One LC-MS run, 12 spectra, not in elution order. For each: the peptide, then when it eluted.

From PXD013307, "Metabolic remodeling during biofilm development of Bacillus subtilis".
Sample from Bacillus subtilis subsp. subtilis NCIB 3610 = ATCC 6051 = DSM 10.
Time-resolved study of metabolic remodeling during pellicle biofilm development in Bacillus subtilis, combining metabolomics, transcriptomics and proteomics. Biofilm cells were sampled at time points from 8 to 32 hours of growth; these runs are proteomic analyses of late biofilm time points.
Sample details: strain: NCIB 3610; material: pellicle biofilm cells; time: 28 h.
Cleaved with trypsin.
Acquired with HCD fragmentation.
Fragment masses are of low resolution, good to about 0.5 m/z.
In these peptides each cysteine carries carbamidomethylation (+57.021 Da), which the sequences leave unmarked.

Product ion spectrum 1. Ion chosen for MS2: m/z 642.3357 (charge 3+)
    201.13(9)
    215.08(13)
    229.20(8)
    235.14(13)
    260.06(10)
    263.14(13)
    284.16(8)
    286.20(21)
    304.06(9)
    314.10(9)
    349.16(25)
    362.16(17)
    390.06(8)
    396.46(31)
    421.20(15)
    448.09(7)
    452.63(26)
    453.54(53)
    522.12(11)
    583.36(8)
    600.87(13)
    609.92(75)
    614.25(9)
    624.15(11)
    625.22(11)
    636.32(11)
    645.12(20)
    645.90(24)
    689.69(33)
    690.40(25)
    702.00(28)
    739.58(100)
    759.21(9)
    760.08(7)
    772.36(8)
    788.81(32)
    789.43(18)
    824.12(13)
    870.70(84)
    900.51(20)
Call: GQYVVVNASTDVRDFVR (prob. 99%)
Fragment annotation:
    201.13(9) [?]
    215.08(13) [?]
    229.20(8) [?]
    235.14(13) [?]
    260.06(10) [?]
    263.14(13) [?]
    284.16(8) [?]
    286.20(21) [?]
    304.06(9) [?]
    314.10(9) [?]
    349.16(25) [b3]
    362.16(17) [?]
    390.06(8) [?]
    396.46(31) [y6++]
    421.20(15) [y3]
    448.09(7) [b4]
    452.63(26) [?]
    453.54(53) [?]
    522.12(11) [?]
    583.36(8) [y10++]
    600.87(13) [?]
    609.92(75) [?]
    614.25(9) [?]
    624.15(11) [?]
    625.22(11) [?]
    636.32(11) [prec-H2O+++]
    645.12(20) [?]
    645.90(24) [?]
    689.69(33) [y12++]
    690.40(25) [?]
    702.00(28) [?]
    739.58(100) [y13++]
    759.21(9) [?]
    760.08(7) [?]
    772.36(8) [?]
    788.81(32) [y14++]
    789.43(18) [?]
    824.12(13) [?]
    870.70(84) [y15++]
    900.51(20) [?]
Eluted at 41.7 min

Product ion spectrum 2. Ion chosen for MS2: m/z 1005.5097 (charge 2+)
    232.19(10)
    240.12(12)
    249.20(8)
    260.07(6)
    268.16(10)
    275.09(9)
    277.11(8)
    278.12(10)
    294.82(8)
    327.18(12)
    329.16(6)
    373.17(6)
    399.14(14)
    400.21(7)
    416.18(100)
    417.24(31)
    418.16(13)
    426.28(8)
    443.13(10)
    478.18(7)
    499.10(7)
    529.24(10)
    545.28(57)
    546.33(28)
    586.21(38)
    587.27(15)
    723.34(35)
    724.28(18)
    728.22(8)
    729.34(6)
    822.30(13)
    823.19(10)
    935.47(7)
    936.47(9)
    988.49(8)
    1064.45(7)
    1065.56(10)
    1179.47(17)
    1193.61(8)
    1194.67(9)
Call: GSICVSVNEELVHGIPGSR (prob. 99%)
Fragment annotation:
    232.19(10) [?]
    240.12(12) [b3-H2O]
    249.20(8) [?]
    260.07(6) [?]
    268.16(10) [?]
    275.09(9) [?]
    277.11(8) [?]
    278.12(10) [?]
    294.82(8) [?]
    327.18(12) [?]
    329.16(6) [?]
    373.17(6) [?]
    399.14(14) [y4-NH3]
    400.21(7) [?]
    416.18(100) [y4]
    417.24(31) [y4 13C]
    418.16(13) [b4]
    426.28(8) [?]
    443.13(10) [?]
    478.18(7) [?]
    499.10(7) [b5-H2O]
    529.24(10) [y5]
    545.28(57) [?]
    546.33(28) [?]
    586.21(38) [y6 or b6-H2O]
    587.27(15) [?]
    723.34(35) [y7]
    724.28(18) [y7 13C]
    728.22(8) [?]
    729.34(6) [?]
    822.30(13) [y8]
    823.19(10) [?]
    935.47(7) [y9]
    936.47(9) [?]
    988.49(8) [?]
    1064.45(7) [y10]
    1065.56(10) [?]
    1179.47(17) [?]
    1193.61(8) [y11]
    1194.67(9) [?]
Eluted at 42.2 min

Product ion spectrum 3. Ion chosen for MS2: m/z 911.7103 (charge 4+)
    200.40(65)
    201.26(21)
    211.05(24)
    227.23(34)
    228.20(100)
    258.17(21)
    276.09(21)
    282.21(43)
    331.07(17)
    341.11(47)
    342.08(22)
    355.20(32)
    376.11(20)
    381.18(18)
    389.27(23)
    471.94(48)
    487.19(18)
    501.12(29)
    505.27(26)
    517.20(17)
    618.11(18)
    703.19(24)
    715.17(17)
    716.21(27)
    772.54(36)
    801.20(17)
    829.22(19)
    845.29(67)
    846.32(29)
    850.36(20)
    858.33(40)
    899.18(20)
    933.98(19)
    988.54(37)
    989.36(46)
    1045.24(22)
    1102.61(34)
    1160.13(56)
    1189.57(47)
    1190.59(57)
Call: NIICSGAEPLAVTDNLNFGNPEKPEIFWQIEK (prob. 99%)
Fragment annotation:
    200.40(65) [?]
    201.26(21) [?]
    211.05(24) [b2-NH3]
    227.23(34) [?]
    228.20(100) [?]
    258.17(21) [?]
    276.09(21) [y2]
    282.21(43) [?]
    331.07(17) [?]
    341.11(47) [b3]
    342.08(22) [?]
    355.20(32) [?]
    376.11(20) [?]
    381.18(18) [?]
    389.27(23) [y3]
    471.94(48) [?]
    487.19(18) [?]
    501.12(29) [b4]
    505.27(26) [?]
    517.20(17) [y4]
    618.11(18) [?]
    703.19(24) [y5]
    715.17(17) [?]
    716.21(27) [b7]
    772.54(36) [y12++]
    801.20(17) [?]
    829.22(19) [?]
    845.29(67) [b8]
    846.32(29) [b8 13C]
    850.36(20) [y6]
    858.33(40) [?]
    899.18(20) [?]
    933.98(19) [y24+++]
    988.54(37) [y16++]
    989.36(46) [?]
    1045.24(22) [y17++]
    1102.61(34) [?]
    1160.13(56) [?]
    1189.57(47) [y9]
    1190.59(57) [?]
Eluted at 59.3 min

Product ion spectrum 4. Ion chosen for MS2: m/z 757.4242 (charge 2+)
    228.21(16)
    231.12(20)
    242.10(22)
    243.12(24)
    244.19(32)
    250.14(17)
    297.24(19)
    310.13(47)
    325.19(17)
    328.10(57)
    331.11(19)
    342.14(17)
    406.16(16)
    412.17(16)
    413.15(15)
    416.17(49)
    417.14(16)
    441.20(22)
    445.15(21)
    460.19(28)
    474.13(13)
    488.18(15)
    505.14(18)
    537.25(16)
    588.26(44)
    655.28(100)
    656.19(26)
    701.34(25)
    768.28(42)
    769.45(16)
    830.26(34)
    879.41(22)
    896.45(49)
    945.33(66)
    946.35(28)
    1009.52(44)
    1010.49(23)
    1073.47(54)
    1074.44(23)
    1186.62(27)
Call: VGANYLQLPINSPK (prob. 99%)
Fragment annotation:
    228.21(16) [b3]
    231.12(20) [?]
    242.10(22) [?]
    243.12(24) [?]
    244.19(32) [y2]
    250.14(17) [?]
    297.24(19) [?]
    310.13(47) [?]
    325.19(17) [b4-NH3]
    328.10(57) [?]
    331.11(19) [y3]
    342.14(17) [b4]
    406.16(16) [?]
    412.17(16) [?]
    413.15(15) [?]
    416.17(49) [?]
    417.14(16) [?]
    441.20(22) [?]
    445.15(21) [y4]
    460.19(28) [?]
    474.13(13) [?]
    488.18(15) [b5-NH3]
    505.14(18) [b5]
    537.25(16) [?]
    588.26(44) [?]
    655.28(100) [y6]
    656.19(26) [y6 13C]
    701.34(25) [?]
    768.28(42) [y7]
    769.45(16) [y7 13C]
    830.26(34) [?]
    879.41(22) [y8-NH3]
    896.45(49) [y8]
    945.33(66) [?]
    946.35(28) [?]
    1009.52(44) [y9]
    1010.49(23) [y9 13C]
    1073.47(54) [?]
    1074.44(23) [?]
    1186.62(27) [?]
Eluted at 45.2 min

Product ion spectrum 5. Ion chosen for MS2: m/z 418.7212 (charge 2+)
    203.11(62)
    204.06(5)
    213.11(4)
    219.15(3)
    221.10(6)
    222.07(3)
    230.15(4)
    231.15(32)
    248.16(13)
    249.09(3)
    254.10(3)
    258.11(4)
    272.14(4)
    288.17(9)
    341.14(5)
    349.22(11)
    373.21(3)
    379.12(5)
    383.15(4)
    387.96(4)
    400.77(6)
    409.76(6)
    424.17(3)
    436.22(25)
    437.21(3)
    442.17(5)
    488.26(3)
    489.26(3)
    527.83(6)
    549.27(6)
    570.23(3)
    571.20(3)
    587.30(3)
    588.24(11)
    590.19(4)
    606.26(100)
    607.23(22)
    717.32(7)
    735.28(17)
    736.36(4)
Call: TEGISTTK (prob. 99%)
Fragment annotation:
    203.11(62) [a2]
    204.06(5) [?]
    213.11(4) [b2-H2O]
    219.15(3) [?]
    221.10(6) [?]
    222.07(3) [?]
    230.15(4) [y2-H2O]
    231.15(32) [b2]
    248.16(13) [y2]
    249.09(3) [?]
    254.10(3) [?]
    258.11(4) [?]
    272.14(4) [?]
    288.17(9) [b3]
    341.14(5) [?]
    349.22(11) [y3]
    373.21(3) [?]
    379.12(5) [?]
    383.15(4) [b4-H2O]
    387.96(4) [?]
    400.77(6) [?]
    409.76(6) [?]
    424.17(3) [?]
    436.22(25) [y4]
    437.21(3) [y4 13C]
    442.17(5) [?]
    488.26(3) [b5]
    489.26(3) [?]
    527.83(6) [?]
    549.27(6) [y5]
    570.23(3) [?]
    571.20(3) [?]
    587.30(3) [?]
    588.24(11) [y6-H2O]
    590.19(4) [?]
    606.26(100) [y6]
    607.23(22) [y6 13C]
    717.32(7) [y7-H2O]
    735.28(17) [y7]
    736.36(4) [y7 13C]
Eluted at 17.1 min

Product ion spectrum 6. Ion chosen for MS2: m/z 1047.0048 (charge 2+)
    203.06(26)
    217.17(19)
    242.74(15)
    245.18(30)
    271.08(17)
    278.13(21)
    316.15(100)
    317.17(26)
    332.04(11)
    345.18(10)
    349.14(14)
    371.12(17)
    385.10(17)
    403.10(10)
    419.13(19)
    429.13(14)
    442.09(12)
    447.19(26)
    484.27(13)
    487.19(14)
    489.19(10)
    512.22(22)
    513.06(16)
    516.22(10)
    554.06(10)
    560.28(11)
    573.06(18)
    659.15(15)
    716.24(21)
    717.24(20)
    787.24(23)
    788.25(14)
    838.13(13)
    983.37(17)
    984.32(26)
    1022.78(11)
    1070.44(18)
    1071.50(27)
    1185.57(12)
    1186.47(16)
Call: AMLMLSGGFDSPVAGFYAMK (prob. 99%)
Fragment annotation:
    203.06(26) [b2]
    217.17(19) [?]
    242.74(15) [?]
    245.18(30) [?]
    271.08(17) [?]
    278.13(21) [y2]
    316.15(100) [b3]
    317.17(26) [?]
    332.04(11) [y3-NH3]
    345.18(10) [?]
    349.14(14) [y3]
    371.12(17) [?]
    385.10(17) [?]
    403.10(10) [?]
    419.13(19) [a4]
    429.13(14) [b4-H2O]
    442.09(12) [?]
    447.19(26) [b4]
    484.27(13) [?]
    487.19(14) [?]
    489.19(10) [?]
    512.22(22) [y4]
    513.06(16) [?]
    516.22(10) [?]
    554.06(10) [?]
    560.28(11) [b5]
    573.06(18) [?]
    659.15(15) [y5]
    716.24(21) [y6]
    717.24(20) [?]
    787.24(23) [y7]
    788.25(14) [y7 13C]
    838.13(13) [?]
    983.37(17) [y9]
    984.32(26) [?]
    1022.78(11) [?]
    1070.44(18) [y10]
    1071.50(27) [?]
    1185.57(12) [y11]
    1186.47(16) [?]
Eluted at 61.8 min

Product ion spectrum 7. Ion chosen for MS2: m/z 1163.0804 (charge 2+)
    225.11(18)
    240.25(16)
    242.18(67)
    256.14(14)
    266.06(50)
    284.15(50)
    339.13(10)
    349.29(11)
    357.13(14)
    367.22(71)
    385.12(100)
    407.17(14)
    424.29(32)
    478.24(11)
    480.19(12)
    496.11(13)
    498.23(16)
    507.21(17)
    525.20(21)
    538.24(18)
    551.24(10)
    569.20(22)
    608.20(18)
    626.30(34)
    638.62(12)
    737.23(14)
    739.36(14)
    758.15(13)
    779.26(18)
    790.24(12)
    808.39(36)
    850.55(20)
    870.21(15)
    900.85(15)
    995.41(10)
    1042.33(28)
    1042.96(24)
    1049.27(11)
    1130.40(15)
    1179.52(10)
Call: IQPSVTPSPAAPPSTDQLMMEK (prob. 99%)
Fragment annotation:
    225.11(18) [b2-NH3]
    240.25(16) [?]
    242.18(67) [b2]
    256.14(14) [?]
    266.06(50) [?]
    284.15(50) [?]
    339.13(10) [b3]
    349.29(11) [?]
    357.13(14) [?]
    367.22(71) [?]
    385.12(100) [?]
    407.17(14) [y3]
    424.29(32) [?]
    478.24(11) [?]
    480.19(12) [?]
    496.11(13) [?]
    498.23(16) [?]
    507.21(17) [b5-H2O]
    525.20(21) [b5]
    538.24(18) [y4]
    551.24(10) [?]
    569.20(22) [?]
    608.20(18) [b6-H2O]
    626.30(34) [b6]
    638.62(12) [?]
    737.23(14) [?]
    739.36(14) [?]
    758.15(13) [?]
    779.26(18) [y6]
    790.24(12) [?]
    808.39(36) [?]
    850.55(20) [y16++]
    870.21(15) [?]
    900.85(15) [y17++]
    995.41(10) [y8]
    1042.33(28) [?]
    1042.96(24) [?]
    1049.27(11) [?]
    1130.40(15) [?]
    1179.52(10) [y10]
Eluted at 41.2 min

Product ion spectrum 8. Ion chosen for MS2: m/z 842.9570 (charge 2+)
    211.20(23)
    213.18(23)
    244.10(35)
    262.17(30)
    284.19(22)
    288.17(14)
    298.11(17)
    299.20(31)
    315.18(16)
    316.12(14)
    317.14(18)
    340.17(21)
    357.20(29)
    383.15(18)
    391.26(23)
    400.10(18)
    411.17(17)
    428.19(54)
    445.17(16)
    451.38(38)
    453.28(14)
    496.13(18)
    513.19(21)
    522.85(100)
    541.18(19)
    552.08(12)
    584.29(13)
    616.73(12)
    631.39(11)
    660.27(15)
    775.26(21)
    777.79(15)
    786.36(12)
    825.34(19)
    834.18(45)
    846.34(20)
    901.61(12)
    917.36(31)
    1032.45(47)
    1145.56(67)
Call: LPIEESDRNIMVIR (prob. 99%)
Fragment annotation:
    211.20(23) [b2]
    213.18(23) [?]
    244.10(35) [?]
    262.17(30) [?]
    284.19(22) [?]
    288.17(14) [y2]
    298.11(17) [?]
    299.20(31) [?]
    315.18(16) [?]
    316.12(14) [?]
    317.14(18) [?]
    340.17(21) [?]
    357.20(29) [?]
    383.15(18) [?]
    391.26(23) [?]
    400.10(18) [?]
    411.17(17) [?]
    428.19(54) [?]
    445.17(16) [?]
    451.38(38) [y7++]
    453.28(14) [b4]
    496.13(18) [?]
    513.19(21) [?]
    522.85(100) [?]
    541.18(19) [?]
    552.08(12) [?]
    584.29(13) [b10++]
    616.73(12) [y10++]
    631.39(11) [y5]
    660.27(15) [?]
    775.26(21) [?]
    777.79(15) [?]
    786.36(12) [y13++]
    825.34(19) [?]
    834.18(45) [prec-H2O++]
    846.34(20) [?]
    901.61(12) [y7]
    917.36(31) [?]
    1032.45(47) [?]
    1145.56(67) [?]
Eluted at 39.7 min

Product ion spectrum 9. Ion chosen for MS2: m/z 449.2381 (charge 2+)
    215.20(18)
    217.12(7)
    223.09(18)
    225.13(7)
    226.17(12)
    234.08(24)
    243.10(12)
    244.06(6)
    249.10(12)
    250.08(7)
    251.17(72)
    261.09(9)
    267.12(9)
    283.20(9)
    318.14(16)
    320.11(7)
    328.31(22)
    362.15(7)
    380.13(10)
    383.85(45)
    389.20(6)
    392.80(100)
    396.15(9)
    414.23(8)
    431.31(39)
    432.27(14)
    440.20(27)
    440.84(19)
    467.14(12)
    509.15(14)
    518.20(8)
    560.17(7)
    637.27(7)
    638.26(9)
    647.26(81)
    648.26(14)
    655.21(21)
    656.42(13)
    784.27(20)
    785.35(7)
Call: IEHEIEK (prob. 98%)
Fragment annotation:
    215.20(18) [a2]
    217.12(7) [?]
    223.09(18) [?]
    225.13(7) [b2-H2O]
    226.17(12) [?]
    234.08(24) [?]
    243.10(12) [b2]
    244.06(6) [?]
    249.10(12) [?]
    250.08(7) [?]
    251.17(72) [?]
    261.09(9) [?]
    267.12(9) [?]
    283.20(9) [?]
    318.14(16) [?]
    320.11(7) [?]
    328.31(22) [y5++]
    362.15(7) [b3-H2O]
    380.13(10) [b3]
    383.85(45) [y6-H2O++]
    389.20(6) [y3]
    392.80(100) [y6++]
    396.15(9) [?]
    414.23(8) [?]
    431.31(39) [?]
    432.27(14) [?]
    440.20(27) [prec-H2O++]
    440.84(19) [?]
    467.14(12) [?]
    509.15(14) [b4]
    518.20(8) [y4]
    560.17(7) [?]
    637.27(7) [y5-H2O]
    638.26(9) [y5-NH3]
    647.26(81) [?]
    648.26(14) [?]
    655.21(21) [y5]
    656.42(13) [?]
    784.27(20) [y6]
    785.35(7) [y6 13C]
Eluted at 16.8 min

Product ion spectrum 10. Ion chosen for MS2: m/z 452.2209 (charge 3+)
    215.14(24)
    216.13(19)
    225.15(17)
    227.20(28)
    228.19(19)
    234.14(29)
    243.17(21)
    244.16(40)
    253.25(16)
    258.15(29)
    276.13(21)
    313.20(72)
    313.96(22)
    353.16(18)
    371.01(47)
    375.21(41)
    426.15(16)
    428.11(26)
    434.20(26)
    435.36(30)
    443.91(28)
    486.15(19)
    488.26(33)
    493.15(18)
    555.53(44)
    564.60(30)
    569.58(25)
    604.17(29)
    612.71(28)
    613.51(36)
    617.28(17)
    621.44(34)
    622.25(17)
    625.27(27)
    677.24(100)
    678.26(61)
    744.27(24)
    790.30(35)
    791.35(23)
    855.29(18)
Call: LNEEDHLEVEK (prob. 99%)
Fragment annotation:
    215.14(24) [?]
    216.13(19) [?]
    225.15(17) [?]
    227.20(28) [?]
    228.19(19) [?]
    234.14(29) [?]
    243.17(21) [?]
    244.16(40) [?]
    253.25(16) [?]
    258.15(29) [y2-H2O]
    276.13(21) [y2]
    313.20(72) [?]
    313.96(22) [?]
    353.16(18) [?]
    371.01(47) [?]
    375.21(41) [y3]
    426.15(16) [b7++ or y7-H2O++]
    428.11(26) [?]
    434.20(26) [?]
    435.36(30) [y7++]
    443.91(28) [?]
    486.15(19) [b4]
    488.26(33) [?]
    493.15(18) [?]
    555.53(44) [?]
    564.60(30) [y9++]
    569.58(25) [?]
    604.17(29) [?]
    612.71(28) [?]
    613.51(36) [?]
    617.28(17) [y5]
    621.44(34) [y10++]
    622.25(17) [?]
    625.27(27) [?]
    677.24(100) [?]
    678.26(61) [?]
    744.27(24) [?]
    790.30(35) [?]
    791.35(23) [?]
    855.29(18) [?]
Eluted at 23.1 min

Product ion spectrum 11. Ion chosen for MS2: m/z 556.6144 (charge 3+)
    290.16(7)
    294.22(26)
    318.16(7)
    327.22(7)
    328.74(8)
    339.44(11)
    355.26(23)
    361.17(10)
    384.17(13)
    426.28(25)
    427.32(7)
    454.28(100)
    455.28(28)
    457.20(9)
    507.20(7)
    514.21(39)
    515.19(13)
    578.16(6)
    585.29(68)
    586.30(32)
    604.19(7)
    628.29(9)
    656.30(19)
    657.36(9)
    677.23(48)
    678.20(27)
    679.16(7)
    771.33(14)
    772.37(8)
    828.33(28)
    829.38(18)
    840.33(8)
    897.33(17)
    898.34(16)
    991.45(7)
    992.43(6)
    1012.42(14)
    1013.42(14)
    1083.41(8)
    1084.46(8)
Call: RVVVMADGYYGYFK (prob. 99%)
Fragment annotation:
    290.16(7) [?]
    294.22(26) [y2]
    318.16(7) [?]
    327.22(7) [a3]
    328.74(8) [b6++]
    339.44(11) [?]
    355.26(23) [b3]
    361.17(10) [?]
    384.17(13) [?]
    426.28(25) [a4]
    427.32(7) [?]
    454.28(100) [b4]
    455.28(28) [b4 13C]
    457.20(9) [y3]
    507.20(7) [y8++]
    514.21(39) [y4]
    515.19(13) [y4 13C]
    578.16(6) [?]
    585.29(68) [b5]
    586.30(32) [b5 13C]
    604.19(7) [?]
    628.29(9) [?]
    656.30(19) [b6]
    657.36(9) [?]
    677.23(48) [y5]
    678.20(27) [y5 13C]
    679.16(7) [?]
    771.33(14) [b7]
    772.37(8) [b7 13C]
    828.33(28) [b8]
    829.38(18) [b8 13C]
    840.33(8) [y6]
    897.33(17) [y7]
    898.34(16) [?]
    991.45(7) [b9]
    992.43(6) [?]
    1012.42(14) [y8]
    1013.42(14) [?]
    1083.41(8) [y9]
    1084.46(8) [?]
Eluted at 40.4 min

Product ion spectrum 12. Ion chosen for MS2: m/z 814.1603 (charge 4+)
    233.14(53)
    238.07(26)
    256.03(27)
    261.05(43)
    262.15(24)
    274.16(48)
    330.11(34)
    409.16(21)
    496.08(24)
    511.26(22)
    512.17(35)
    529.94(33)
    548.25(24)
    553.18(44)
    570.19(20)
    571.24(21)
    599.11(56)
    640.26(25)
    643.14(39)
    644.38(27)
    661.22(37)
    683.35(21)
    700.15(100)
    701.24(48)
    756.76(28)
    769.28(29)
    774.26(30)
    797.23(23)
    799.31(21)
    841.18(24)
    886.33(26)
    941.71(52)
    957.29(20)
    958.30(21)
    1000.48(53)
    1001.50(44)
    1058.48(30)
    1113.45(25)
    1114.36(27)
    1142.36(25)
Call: LFWTLLSPNGGGEPTGALAEEINSVFGSFDK (prob. 99%)
Fragment annotation:
    233.14(53) [a2]
    238.07(26) [?]
    256.03(27) [?]
    261.05(43) [b2]
    262.15(24) [?]
    274.16(48) [?]
    330.11(34) [?]
    409.16(21) [y3]
    496.08(24) [y4]
    511.26(22) [?]
    512.17(35) [?]
    529.94(33) [?]
    548.25(24) [b4]
    553.18(44) [y5]
    570.19(20) [?]
    571.24(21) [?]
    599.11(56) [?]
    640.26(25) [?]
    643.14(39) [?]
    644.38(27) [?]
    661.22(37) [b5]
    683.35(21) [y6-NH3]
    700.15(100) [y6]
    701.24(48) [y6 13C]
    756.76(28) [?]
    769.28(29) [?]
    774.26(30) [b6]
    797.23(23) [?]
    799.31(21) [y7]
    841.18(24) [?]
    886.33(26) [y8]
    941.71(52) [y18++ or b19++]
    957.29(20) [?]
    958.30(21) [b8]
    1000.48(53) [y9]
    1001.50(44) [?]
    1058.48(30) [?]
    1113.45(25) [y10]
    1114.36(27) [?]
    1142.36(25) [?]
Eluted at 78.8 min